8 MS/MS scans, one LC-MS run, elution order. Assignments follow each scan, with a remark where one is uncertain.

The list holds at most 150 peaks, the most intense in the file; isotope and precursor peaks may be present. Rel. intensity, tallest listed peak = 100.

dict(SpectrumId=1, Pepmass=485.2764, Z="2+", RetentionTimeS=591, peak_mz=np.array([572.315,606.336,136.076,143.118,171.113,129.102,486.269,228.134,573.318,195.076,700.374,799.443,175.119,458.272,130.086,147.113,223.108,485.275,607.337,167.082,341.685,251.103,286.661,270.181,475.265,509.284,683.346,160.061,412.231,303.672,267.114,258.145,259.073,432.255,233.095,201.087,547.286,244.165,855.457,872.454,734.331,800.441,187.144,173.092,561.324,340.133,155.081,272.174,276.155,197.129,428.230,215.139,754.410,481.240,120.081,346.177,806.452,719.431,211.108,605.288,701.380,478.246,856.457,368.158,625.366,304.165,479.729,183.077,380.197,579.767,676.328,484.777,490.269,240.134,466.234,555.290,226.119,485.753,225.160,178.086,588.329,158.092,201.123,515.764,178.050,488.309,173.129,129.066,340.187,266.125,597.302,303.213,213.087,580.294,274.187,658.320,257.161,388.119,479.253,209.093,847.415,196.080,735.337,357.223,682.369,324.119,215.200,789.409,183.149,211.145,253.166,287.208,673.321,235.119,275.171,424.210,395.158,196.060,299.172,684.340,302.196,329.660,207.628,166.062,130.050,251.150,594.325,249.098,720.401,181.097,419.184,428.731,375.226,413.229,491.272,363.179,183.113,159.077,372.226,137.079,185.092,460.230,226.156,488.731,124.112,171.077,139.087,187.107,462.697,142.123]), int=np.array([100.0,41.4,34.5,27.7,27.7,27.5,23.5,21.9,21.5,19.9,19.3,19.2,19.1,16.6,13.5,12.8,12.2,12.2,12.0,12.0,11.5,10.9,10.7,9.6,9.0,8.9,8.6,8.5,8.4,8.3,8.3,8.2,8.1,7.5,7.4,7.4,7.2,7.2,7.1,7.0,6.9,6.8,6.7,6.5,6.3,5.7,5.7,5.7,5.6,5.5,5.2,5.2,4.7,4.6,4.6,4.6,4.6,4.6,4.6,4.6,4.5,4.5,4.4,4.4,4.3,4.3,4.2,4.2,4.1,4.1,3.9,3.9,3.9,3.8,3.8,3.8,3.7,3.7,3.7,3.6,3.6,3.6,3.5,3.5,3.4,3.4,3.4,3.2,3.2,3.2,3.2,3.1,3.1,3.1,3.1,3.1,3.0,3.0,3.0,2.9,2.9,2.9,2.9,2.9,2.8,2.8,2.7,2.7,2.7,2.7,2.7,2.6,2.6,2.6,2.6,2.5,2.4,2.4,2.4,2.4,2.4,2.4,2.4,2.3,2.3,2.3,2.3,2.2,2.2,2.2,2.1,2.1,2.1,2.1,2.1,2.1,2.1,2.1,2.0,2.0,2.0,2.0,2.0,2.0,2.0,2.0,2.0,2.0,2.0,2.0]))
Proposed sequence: AVVQPGGSVR
Confidence: highly likely
Annotation: 572.315 y6, 143.118 a2, 171.113 b2, 573.318 y6 M+1, 700.374 y7, 799.443 y8, 175.119 y1, 485.275 parent++, 341.685 y7-H2O++, 286.661 y6++, 270.181 b3, 475.265 y5, 683.346 y7-NH3, 800.441 y8 M+1, 701.380 y7 M+1, 555.290 y6-NH3, 158.092 y1-NH3, 274.187 y2, 257.161 y2-NH3, 682.369 y7-H2O

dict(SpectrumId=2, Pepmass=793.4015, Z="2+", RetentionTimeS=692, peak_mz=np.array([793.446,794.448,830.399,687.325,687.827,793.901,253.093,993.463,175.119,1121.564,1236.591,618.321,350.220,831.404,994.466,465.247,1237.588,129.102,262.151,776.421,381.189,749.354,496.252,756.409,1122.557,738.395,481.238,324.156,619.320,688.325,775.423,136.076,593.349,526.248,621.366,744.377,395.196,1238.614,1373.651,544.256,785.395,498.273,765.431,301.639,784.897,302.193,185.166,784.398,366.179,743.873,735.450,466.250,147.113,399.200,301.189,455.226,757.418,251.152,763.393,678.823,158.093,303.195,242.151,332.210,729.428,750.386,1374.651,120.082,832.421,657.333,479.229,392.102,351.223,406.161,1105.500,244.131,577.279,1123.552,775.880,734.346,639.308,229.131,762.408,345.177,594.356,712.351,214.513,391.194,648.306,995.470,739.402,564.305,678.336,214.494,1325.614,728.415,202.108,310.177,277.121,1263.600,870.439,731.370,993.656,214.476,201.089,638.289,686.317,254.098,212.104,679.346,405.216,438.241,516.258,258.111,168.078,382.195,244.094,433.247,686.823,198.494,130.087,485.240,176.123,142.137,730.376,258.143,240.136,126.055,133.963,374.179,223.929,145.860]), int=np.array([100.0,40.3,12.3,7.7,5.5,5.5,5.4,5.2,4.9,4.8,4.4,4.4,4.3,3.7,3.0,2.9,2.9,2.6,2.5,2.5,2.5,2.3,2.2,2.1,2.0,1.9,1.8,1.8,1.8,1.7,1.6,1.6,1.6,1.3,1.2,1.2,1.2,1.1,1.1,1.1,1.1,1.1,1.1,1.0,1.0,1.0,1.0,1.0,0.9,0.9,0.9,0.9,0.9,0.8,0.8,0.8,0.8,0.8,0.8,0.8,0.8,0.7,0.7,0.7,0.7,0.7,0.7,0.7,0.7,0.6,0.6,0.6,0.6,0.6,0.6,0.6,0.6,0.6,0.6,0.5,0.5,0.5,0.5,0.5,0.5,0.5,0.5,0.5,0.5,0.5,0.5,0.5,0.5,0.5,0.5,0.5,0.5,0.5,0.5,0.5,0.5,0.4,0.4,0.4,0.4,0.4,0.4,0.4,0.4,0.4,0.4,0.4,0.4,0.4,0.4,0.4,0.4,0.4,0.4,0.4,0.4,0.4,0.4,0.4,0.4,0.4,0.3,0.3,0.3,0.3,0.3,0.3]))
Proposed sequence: none found

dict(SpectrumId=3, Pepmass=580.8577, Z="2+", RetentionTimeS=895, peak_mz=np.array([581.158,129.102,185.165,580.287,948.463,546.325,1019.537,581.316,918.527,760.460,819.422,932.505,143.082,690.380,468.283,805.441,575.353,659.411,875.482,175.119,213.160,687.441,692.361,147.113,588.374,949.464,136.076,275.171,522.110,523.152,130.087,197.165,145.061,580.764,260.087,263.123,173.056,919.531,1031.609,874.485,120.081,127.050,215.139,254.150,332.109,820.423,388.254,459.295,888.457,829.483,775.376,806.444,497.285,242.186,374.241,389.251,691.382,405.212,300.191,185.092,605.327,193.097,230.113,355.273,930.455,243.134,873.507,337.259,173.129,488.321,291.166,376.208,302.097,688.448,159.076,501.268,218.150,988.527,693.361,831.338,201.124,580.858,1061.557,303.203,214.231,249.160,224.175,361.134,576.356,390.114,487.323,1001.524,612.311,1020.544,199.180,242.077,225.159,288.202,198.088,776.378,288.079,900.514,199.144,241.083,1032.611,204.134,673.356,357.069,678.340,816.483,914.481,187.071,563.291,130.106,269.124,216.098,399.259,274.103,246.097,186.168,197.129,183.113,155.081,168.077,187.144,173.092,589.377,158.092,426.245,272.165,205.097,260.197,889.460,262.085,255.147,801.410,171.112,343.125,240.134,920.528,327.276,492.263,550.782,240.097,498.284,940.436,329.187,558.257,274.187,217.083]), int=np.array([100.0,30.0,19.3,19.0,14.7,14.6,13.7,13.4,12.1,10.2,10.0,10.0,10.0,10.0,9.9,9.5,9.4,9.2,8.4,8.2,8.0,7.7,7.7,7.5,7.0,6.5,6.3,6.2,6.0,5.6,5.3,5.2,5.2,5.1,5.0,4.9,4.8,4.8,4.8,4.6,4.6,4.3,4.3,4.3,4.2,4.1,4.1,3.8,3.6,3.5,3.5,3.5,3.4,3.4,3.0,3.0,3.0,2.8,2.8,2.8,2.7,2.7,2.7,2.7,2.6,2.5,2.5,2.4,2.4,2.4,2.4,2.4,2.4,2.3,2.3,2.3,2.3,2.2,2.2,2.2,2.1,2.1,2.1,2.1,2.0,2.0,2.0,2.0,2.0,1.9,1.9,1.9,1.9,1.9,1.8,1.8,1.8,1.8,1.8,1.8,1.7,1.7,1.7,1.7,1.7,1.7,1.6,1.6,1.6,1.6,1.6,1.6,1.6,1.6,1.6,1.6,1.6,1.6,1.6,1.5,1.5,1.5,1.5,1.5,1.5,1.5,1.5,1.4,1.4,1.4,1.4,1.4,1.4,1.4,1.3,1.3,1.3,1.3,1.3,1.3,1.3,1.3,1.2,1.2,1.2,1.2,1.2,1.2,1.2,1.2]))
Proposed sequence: KLILSSLNSGK selected as M+1
Confidence: almost certain
Annotation: 129.102 y1-H2O, 918.527 y9, 805.441 y8, 692.361 y7, 147.113 y1, 130.087 y1-NH3, 919.531 y9 M+1, 1031.609 y10, 806.444 y8 M+1, 242.186 b2, 405.212 y4, 605.327 y6, 355.273 b3, 337.259 b3-H2O, 291.166 y3, 501.268 y5-NH3, 693.361 y7 M+1, 224.175 b2-H2O, 225.159 b2-NH3, 900.514 y9-H2O, 1032.611 y10 M+1, 204.134 y2, 130.106 y1-H2O M+1, 920.528 y9 M+2, 327.276 a3

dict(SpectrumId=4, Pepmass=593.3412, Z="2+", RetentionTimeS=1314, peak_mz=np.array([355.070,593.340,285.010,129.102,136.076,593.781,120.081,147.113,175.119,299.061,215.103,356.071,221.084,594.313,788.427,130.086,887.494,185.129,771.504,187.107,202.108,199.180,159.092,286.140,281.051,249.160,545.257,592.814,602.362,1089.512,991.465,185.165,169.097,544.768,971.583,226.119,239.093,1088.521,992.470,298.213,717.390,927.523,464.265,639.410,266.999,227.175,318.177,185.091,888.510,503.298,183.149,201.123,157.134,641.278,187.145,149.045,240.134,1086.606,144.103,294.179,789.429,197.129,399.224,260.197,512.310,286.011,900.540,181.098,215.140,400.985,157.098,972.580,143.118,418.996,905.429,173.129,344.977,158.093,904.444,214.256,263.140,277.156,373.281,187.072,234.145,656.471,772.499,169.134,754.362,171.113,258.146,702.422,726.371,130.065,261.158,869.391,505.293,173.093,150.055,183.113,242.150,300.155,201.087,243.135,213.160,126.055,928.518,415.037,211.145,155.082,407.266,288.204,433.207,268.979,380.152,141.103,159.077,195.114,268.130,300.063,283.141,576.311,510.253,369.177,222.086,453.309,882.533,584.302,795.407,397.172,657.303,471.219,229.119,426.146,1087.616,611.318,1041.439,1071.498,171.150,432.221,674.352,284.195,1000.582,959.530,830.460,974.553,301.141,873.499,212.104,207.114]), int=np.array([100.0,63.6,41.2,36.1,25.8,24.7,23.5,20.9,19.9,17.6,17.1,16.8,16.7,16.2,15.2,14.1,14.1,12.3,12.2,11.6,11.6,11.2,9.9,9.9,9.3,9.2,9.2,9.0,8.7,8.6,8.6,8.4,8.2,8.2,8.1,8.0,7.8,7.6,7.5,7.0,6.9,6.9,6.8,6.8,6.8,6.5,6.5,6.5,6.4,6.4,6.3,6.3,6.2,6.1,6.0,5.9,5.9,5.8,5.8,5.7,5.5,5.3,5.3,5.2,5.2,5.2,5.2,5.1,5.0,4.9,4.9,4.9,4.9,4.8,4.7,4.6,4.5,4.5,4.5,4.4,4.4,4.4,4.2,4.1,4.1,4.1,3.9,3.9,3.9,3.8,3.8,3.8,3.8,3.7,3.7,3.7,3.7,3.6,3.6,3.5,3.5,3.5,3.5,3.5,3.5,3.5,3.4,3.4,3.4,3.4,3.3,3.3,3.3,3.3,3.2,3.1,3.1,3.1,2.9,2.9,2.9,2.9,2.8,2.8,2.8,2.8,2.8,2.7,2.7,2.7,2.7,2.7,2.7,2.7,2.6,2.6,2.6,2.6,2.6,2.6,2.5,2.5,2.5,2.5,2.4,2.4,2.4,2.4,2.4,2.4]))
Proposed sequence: VDAEN[Deamidated]GLLLIK
Confidence: highly likely
Annotation: 593.340 parent++, 129.102 y1-H2O, 147.113 y1, 215.103 b2, 130.086 y1-NH3, 771.504 y7, 187.107 a2, 286.140 b3, 971.583 y9, 1086.606 y10, 260.197 y2, 900.540 y8, 972.580 y9 M+1, 373.281 y3, 656.471 y6, 258.146 a3, 268.130 b3-H2O, 882.533 y8-H2O, 397.172 b4-H2O, 1087.616 y10 M+1

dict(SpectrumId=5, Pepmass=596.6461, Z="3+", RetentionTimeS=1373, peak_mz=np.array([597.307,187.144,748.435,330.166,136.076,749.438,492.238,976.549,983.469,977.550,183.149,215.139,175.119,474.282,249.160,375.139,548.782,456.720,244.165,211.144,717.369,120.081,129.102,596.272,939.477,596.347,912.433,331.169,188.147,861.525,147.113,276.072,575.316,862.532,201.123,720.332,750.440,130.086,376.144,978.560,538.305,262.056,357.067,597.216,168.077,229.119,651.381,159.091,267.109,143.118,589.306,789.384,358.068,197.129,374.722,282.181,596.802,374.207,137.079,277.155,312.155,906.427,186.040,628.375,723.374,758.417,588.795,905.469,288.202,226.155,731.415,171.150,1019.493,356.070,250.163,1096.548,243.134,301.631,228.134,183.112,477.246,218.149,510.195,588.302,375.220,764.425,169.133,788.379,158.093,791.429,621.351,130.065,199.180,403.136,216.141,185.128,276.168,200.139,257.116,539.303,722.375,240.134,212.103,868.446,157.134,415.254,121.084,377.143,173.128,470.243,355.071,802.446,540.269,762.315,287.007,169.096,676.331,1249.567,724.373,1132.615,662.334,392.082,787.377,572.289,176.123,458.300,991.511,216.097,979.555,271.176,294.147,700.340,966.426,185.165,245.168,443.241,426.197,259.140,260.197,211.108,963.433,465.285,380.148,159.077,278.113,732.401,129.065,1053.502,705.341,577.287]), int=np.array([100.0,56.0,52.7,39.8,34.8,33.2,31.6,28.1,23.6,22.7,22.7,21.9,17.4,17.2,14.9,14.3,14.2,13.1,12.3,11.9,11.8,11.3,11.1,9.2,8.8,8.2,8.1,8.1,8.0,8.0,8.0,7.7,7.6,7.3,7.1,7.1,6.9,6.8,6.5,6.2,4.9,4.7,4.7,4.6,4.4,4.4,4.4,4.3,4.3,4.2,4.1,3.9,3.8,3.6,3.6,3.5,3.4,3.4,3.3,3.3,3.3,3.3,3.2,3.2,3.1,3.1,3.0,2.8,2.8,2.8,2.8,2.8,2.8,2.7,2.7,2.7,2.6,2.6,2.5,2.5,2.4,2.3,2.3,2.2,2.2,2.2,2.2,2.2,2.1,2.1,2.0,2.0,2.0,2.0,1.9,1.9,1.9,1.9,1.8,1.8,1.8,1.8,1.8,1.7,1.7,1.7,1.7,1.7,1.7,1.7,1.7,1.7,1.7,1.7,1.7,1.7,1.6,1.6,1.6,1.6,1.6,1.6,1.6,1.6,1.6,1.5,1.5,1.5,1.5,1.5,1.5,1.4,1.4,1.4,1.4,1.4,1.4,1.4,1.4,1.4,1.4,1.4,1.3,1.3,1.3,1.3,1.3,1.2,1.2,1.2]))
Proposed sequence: LYGGTYNLFHYTLPK selected as M+1
Confidence: about even
Annotation: 136.076 Y immonium, 492.238 b5, 249.160 a2, 244.165 y2, 120.081 F immonium, 129.102 y1-H2O, 147.113 y1, 130.086 y1-NH3, 137.079 Y immonium M+1, 277.155 b2, 758.417 y6, 226.155 y2-H2O, 250.163 a2 M+1, 621.351 y5, 121.084 F immonium M+1, 1132.615 y9, 458.300 y4, 245.168 y2 M+1, 259.140 b2-H2O

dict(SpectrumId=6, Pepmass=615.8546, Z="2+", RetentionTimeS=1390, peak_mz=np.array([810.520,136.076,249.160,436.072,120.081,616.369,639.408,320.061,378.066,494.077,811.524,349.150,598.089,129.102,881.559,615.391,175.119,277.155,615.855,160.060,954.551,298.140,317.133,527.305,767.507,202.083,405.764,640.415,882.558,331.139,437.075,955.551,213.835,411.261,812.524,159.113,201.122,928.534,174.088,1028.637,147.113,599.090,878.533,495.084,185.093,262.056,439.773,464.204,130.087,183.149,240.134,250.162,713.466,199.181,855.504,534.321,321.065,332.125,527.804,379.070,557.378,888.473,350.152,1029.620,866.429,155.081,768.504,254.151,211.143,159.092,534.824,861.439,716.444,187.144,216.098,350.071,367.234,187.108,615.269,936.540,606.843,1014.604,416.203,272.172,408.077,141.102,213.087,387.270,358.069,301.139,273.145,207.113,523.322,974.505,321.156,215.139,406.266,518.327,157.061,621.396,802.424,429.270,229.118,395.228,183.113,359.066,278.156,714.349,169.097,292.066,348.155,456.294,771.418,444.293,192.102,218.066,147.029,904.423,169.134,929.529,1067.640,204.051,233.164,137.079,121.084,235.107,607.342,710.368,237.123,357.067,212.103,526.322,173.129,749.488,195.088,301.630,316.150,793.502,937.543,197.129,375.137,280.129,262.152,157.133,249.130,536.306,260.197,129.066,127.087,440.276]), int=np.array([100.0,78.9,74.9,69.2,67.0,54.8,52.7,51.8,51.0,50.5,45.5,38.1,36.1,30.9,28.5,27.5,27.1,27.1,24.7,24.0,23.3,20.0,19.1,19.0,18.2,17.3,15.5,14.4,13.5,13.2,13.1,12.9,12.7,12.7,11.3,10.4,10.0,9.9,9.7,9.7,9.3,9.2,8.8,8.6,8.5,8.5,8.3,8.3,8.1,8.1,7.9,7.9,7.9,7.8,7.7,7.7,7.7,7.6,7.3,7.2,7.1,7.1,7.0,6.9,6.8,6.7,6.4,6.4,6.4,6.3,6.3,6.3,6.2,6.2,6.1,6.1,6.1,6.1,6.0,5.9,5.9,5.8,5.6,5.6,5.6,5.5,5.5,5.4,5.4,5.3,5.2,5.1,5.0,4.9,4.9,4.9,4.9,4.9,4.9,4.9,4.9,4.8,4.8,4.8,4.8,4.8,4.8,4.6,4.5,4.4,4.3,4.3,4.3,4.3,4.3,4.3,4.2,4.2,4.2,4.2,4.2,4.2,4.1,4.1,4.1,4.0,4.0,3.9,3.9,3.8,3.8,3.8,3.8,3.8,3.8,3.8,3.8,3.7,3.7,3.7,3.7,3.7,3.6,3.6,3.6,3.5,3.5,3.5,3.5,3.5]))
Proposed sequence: NSFAPGVLLGVR selected as M+1
Confidence: almost certain
Annotation: 810.520 y8, 120.081 F immonium, 811.524 y8 M+1, 349.150 b3, 881.559 y9, 175.119 y1, 202.083 b2, 405.764 y8++, 882.558 y9 M+1, 331.139 b3-H2O, 812.524 y8 M+2, 174.088 a2, 713.466 y7, 332.125 b3-NH3, 557.378 y5, 350.152 b3 M+1, 254.151 internal PGV, 367.234 internal PGVL, 606.843 parent-NH3++, 321.156 a3, 406.266 y8++ M+1, 444.293 y4, 121.084 F immonium M+1, 607.342 parent-NH3++ M+1

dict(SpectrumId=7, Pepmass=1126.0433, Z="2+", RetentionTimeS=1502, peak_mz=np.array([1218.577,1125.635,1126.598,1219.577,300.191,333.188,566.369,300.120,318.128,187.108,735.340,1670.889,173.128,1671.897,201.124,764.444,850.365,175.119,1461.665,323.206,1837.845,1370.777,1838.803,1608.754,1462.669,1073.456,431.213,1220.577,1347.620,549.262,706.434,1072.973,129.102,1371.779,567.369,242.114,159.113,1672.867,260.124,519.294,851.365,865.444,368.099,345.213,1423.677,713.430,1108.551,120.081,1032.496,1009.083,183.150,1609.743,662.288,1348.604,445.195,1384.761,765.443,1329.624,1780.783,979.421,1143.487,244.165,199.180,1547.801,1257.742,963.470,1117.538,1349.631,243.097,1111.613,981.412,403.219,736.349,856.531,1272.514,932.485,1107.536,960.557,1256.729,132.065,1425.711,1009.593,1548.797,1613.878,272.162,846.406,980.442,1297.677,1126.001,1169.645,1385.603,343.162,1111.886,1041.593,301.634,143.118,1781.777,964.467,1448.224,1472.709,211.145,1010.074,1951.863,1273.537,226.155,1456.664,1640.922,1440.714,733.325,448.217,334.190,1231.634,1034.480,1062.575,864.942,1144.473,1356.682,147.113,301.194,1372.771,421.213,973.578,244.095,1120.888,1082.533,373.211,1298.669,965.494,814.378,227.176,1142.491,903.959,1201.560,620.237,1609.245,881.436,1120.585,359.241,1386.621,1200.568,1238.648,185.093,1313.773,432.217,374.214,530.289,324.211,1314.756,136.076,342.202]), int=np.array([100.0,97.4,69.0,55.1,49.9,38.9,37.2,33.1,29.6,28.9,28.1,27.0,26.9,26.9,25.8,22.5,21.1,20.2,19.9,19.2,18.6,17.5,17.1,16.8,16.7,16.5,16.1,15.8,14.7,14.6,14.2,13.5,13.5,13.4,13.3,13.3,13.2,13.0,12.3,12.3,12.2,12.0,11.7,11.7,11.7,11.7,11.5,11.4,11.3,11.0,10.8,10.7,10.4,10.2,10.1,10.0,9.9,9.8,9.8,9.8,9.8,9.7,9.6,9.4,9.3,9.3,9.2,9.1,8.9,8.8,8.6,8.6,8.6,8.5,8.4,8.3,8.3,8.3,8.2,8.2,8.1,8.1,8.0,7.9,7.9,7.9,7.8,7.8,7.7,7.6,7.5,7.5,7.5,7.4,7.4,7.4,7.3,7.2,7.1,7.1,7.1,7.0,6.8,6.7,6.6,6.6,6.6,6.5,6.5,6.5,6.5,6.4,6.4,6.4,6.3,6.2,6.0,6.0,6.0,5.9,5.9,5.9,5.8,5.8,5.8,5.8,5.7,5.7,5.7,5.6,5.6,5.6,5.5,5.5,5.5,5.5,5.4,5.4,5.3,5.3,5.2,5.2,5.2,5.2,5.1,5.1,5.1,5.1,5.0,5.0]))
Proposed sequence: SVILGGDFNEPSALDWTDGTR selected as M+1
Confidence: almost certain
Annotation: 1218.577 y11, 1219.577 y11 M+1, 300.191 b3, 333.188 y3, 187.108 b2, 735.340 y6, 850.365 y7, 175.119 y1, 1461.665 y13, 1608.754 y14, 1462.669 y13 M+1, 1220.577 y11 M+2, 1347.620 y12, 549.262 y5, 159.113 a2, 851.365 y7 M+1, 120.081 F immonium, 1032.496 b10, 1329.624 y12-H2O, 1780.783 y16, 963.470 y8, 736.349 y6 M+1, 272.162 internal SAL, 343.162 internal LGGD, 1781.777 y16 M+1, 964.467 y8 M+1, 448.217 y4, 334.190 y3 M+1, 1034.480 y9, 301.194 b3 M+1, 1201.560 y11-NH3, 1200.568 y11-H2O

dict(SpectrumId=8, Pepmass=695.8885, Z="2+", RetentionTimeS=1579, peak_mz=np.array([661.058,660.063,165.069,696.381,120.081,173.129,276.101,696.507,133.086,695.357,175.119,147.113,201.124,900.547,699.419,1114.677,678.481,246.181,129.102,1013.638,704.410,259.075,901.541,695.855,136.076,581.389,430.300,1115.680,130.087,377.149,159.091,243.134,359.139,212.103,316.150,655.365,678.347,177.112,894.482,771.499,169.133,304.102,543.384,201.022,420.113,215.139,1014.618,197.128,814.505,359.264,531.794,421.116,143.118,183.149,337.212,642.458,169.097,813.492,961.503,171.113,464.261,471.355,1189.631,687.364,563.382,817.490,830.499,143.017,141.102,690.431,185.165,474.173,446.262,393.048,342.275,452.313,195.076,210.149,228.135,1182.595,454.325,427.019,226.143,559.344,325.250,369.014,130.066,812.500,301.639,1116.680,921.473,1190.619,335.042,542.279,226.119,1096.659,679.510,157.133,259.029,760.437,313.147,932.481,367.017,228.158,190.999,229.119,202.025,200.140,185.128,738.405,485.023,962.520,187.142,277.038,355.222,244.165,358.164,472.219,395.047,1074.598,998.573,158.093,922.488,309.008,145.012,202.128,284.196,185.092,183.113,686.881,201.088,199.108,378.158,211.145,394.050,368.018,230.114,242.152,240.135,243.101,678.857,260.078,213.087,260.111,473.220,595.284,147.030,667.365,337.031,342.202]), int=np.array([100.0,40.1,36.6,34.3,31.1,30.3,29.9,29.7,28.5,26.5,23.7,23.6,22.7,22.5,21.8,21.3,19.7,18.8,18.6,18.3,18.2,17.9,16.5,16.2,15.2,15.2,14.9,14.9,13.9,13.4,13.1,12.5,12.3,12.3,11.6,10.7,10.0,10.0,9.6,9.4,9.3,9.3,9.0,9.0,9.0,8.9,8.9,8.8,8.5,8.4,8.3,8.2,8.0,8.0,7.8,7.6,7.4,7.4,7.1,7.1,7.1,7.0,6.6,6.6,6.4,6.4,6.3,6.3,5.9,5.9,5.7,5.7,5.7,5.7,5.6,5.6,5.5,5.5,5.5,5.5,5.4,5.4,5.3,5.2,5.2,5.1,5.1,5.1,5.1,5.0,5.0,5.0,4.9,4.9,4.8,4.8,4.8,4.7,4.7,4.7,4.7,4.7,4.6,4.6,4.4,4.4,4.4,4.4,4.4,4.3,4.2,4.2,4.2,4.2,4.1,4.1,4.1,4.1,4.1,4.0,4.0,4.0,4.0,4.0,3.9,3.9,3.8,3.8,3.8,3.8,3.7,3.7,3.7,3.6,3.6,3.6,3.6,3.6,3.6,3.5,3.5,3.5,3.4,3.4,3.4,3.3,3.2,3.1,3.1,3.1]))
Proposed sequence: M[Oxidation]QTLEEVLALVK selected as M+1
Confidence: almost certain
Annotation: 276.101 b2, 147.113 y1, 900.547 y8, 1114.677 y10, 246.181 y2, 129.102 y1-H2O, 1013.638 y9, 259.075 b2-NH3, 430.300 y4, 1115.680 y10 M+1, 130.087 y1-NH3, 377.149 b3, 359.139 b3-H2O, 212.103 b2-CH4SO, 771.499 y7, 543.384 y5, 359.264 y3, 642.458 y6, 1116.680 y10 M+2, 1096.659 y10-H2O, 358.164 internal EEV, 472.219 b4-H2O, 284.196 internal VLA, 686.881 parent-NH3++, 260.078 b2-NH3 M+1, 342.202 internal EVL

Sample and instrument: The protein sample was treated with trypsin for digestion. The instrument was Q Exactive HF, and the fragmentation method was HCD.